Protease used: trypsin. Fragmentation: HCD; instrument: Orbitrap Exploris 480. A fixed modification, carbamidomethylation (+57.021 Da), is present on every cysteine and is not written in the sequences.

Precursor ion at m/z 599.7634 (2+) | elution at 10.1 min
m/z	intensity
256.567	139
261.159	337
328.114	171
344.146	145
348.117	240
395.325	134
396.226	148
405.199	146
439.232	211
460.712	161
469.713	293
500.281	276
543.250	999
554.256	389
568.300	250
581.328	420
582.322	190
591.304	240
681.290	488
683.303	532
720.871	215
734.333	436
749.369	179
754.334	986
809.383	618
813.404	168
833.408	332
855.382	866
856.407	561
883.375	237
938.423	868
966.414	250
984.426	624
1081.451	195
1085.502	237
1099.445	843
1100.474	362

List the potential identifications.
VDETAEDTYR (firm, 99%)

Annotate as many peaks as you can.
- y(6), 754.334
- y(7), 855.382
- y(9), 1099.445
- y(8), 984.426
- y(5), 683.303
- y(4), 554.256
- y(8)-H2O, 966.414
- y(3), 439.232
- y(9)-H2O, 1081.451
- b(3), 344.146
Another precursor seems to contribute: IFEKACSESK (2+), giving b(2) 261.159, y(6) 681.290, b(6) 749.369, y(7) 809.383, y(8) 938.423